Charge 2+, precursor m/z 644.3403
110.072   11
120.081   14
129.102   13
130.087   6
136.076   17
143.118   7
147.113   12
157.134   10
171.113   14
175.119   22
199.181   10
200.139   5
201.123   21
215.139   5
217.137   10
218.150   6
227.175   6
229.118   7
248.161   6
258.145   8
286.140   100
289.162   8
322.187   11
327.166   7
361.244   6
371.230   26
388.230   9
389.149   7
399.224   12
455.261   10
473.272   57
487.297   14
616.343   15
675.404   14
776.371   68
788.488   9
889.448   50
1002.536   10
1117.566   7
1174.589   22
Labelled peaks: 286.14: b3 | 776.37: y6 | 889.45: y7 | 371.23: a4 | 1174.59: y10 | 175.12: y1 | 201.12: int DI-CO | 616.34: y5 | 487.30: y4 | 171.11: b2 | 399.22: b4 | 199.18: int II-CO | 1002.54: y8 | 388.23: y3 | 289.16: y2 | 258.15: a3 | 389.15: int C[Carbamidomethyl]EV | 1117.57: y9 | 143.12: a2 | 229.12: int DI | 227.18: int II
What it could be: {"IGDIIC[Carbamidomethyl]EVVNR": "99%"}
Elemental formula: C54H94N16O18S | Calculated monoisotopic mass: 1286.6653 Da | Precursor error: +0.6 ppm | Order taken from the database: none

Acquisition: Species in the dataset: Spodoptera frugiperda and Trichoplusia ni. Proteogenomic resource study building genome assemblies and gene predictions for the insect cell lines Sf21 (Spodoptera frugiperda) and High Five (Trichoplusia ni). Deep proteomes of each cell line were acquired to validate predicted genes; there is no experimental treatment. The sample: strain: Sf21; material: cells; extract: tryptic peptides, high pH reversed-phase prefractionated; method: MaxQuant Andromeda peak list, HCD FTMS. Enzyme used for proteolysis: trypsin. Fragment m/z values are singly charged equivalents where a charge could be assigned, and as recorded otherwise.